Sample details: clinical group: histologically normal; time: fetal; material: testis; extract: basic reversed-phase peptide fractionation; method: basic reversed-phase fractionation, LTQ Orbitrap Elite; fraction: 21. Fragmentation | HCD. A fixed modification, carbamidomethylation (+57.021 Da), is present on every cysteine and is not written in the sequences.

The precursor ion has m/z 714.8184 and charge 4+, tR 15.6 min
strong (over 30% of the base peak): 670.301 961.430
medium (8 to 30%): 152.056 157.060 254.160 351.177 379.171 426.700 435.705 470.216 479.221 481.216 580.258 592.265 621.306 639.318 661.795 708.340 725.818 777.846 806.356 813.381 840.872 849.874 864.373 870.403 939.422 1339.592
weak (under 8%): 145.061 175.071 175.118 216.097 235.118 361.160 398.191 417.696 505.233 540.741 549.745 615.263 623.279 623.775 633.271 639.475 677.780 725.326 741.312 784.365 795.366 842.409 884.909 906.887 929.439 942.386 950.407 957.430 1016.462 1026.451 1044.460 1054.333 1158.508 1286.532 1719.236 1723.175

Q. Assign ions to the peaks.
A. 175.118 y1 +R, 505.233 y5, 592.265 y6 +S, 864.373 y9 +GSQ, 961.430 y10 +P, 481.216 y10^2+, 549.745 y11^2+ +H, 1339.592 y14 +PGS, 670.301 y14^2+, 777.846 y16^2+ +SQ, 806.356 y17^2+ +G, 849.874 y18^2+ +S, 906.887 y19^2+ +N, 950.407 y20^2+ +S, 254.160 b2 +PR, 639.318 b7, 813.381 b9 +SS, 870.403 b10 +G, 435.705 b10^2+, 957.430 b11 +S, 479.221 b11^2+, 1044.460 b12 +S, 1158.508 b13 +N, 623.279 b14^2+ +S, 216.097 y4-NH3^2+, 540.741 y11-H2O^2+, 725.326 y15-H2O^2+, 725.818 y15-NH3^2+, 840.872 y18-H2O^2+, 621.306 b7-H2O, 708.340 b8-H2O, 795.366 b9-H2O, 398.191 b9-H2O^2+, 426.700 b10-H2O^2+, 939.422 b11-H2O, 470.216 b11-H2O^2+, 1026.451 b12-H2O, 842.409 a10, 929.439 a11, 145.061 internal GS, 157.060 internal SS-H2O, 175.071 internal SS, 235.118 internal HP, 379.171 internal PGSH, 623.775 b14^2+ 13C

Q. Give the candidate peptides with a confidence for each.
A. PRPGSGSSSGSSNSGSQPGSHPGSQSGSGER [almost certain]

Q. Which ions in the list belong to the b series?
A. b2, b7, b9, b10, b11, b12, b13 and b14.